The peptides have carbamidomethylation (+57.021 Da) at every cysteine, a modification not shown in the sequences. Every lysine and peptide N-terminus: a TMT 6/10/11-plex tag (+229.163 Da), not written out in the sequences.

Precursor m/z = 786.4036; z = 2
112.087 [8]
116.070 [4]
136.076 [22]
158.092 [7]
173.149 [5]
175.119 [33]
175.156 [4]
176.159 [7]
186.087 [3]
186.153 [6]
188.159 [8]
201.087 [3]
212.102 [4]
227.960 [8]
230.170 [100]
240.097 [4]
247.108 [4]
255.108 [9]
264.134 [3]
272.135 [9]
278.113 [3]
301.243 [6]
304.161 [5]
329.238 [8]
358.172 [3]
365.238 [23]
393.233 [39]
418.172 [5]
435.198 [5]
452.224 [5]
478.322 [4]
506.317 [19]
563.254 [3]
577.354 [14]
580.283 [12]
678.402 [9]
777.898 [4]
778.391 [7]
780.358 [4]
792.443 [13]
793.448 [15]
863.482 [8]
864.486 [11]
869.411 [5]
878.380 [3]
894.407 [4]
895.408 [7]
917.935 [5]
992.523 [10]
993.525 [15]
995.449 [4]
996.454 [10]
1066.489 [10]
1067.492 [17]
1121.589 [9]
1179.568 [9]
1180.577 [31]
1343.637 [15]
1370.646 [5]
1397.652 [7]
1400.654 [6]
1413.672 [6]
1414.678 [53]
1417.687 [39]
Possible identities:
1. YLATNAEQYNR, probability 99%
Molecular formula: C66[13C]4H107N18[15N]O22
Calculated mass: 1570.7943 Da
Explained intensity: 51%
Source protein: BRWD3 (BRWD3, Q9VC96)
Measured neutral mass: 1570.793 Da
Residues the ladder does not order: Y9-N10
Fragment ions:
175.119	y1 +R
452.224	y3 +YN
580.283	y4 +Q
780.358	y6 +AE
894.407	y7 +N
995.449	y8 +T
1066.489	y9 +A
1179.568	y10 +L
393.233	b1 +Y
506.317	b2 +L
577.354	b3 +A
678.402	b4 +T
792.443	b5 +N
863.482	b6 +A
992.523	b7 +E
158.092	y1-NH3
272.135	y2-NH3
435.198	y3-NH3
563.254	y4-NH3
365.238	a1
478.322	a2
358.172	ATNA internal
112.087	immonium R-NH3
136.076	immonium Y
230.170	cleaved tag

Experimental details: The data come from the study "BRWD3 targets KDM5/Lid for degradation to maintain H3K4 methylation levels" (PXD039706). Sample source (organism): Drosophila melanogaster. Experimental condition: material: embryos; time: 18-24 h after egg laying; extract: anti-HA immunoprecipitation; mixed conditions: BRWD3-HA IP and Oregon-R control IP, 3 replicates each. Proteolysis was carried out with trypsin. Tandem mass spectra were obtained on Orbitrap Fusion by means of HCD fragmentation.